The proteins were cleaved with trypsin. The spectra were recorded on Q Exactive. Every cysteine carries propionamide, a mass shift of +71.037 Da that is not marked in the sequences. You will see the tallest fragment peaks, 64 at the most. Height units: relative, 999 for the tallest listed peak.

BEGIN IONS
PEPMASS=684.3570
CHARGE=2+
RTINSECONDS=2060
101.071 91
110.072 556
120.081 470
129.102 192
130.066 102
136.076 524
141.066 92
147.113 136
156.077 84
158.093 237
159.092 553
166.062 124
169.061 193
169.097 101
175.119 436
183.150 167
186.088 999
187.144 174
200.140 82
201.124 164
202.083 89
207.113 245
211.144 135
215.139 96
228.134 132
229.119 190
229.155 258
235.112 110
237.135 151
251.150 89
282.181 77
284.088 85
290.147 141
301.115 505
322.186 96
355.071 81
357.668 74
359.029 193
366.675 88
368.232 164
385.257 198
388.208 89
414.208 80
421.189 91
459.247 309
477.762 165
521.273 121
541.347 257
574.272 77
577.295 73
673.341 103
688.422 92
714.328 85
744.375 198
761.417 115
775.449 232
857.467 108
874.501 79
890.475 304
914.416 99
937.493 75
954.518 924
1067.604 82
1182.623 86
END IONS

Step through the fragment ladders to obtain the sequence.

The precursor's neutral mass is 1366.699 Da, given m/z 684.3570 and charge 2+.

y series read C-terminus first; origin at water plus a proton (19.018):
y1 175.119: +156.101 = R
y2 322.186: +147.067 = F
y3 459.247: +137.061 = H
y4 574.272: +115.025 = D
y5 673.341: +99.069 = V
y6 744.375: +71.034 = A
y7 857.467: +113.092 = L/I
y8 954.518: +97.051 = P
y9 1067.604: +113.086 = L/I
y10 1182.623: +115.019 = D
What is left from the last y ion to MH+: 185.08 = a gap (could be A + N, or G + Q, in either order)

The b-ion series, read from the N-terminus, with a start of 1.007 (one proton):
b2 186.088: +185.081 = a gap (could be A + N, or G + Q, in either order)
b3 301.115: +115.027 = D

Result: <185.081>DLPLAVDHFR, incomplete where a mass is shown. L stands for leucine or isoleucine, which have the same mass.

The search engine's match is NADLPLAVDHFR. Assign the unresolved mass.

NA accounts for the 185.081 gap (calc. 185.080).
Its calculated mass is 1366.699 Da, and the precursor gives 1366.699.

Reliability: firm, 99%
Fragment ions: 175.119 [y1 +R] | 322.186 [y2 +F] | 459.247 [y3 +H] | 574.272 [y4 +D] | 673.341 [y5 +V] | 744.375 [y6 +A] | 857.467 [y7 +L] | 954.518 [y8 +P] | 477.762 [y8^2] | 1067.604 [y9 +L] | 1182.623 [y10 +D] | 186.088 [b2 +NA] | 301.115 [b3 +D] | 937.493 [y8-NH3] | 169.061 [b2-NH3] | 284.088 [b3-NH3] | 158.093 [a2] | 183.150 [internal LP-CO] | 201.124 [internal DL-CO] | 211.144 [internal LP] | 229.119 [internal DL] | 282.181 [internal PLA] | 110.072 [H immonium] | 120.081 [F immonium]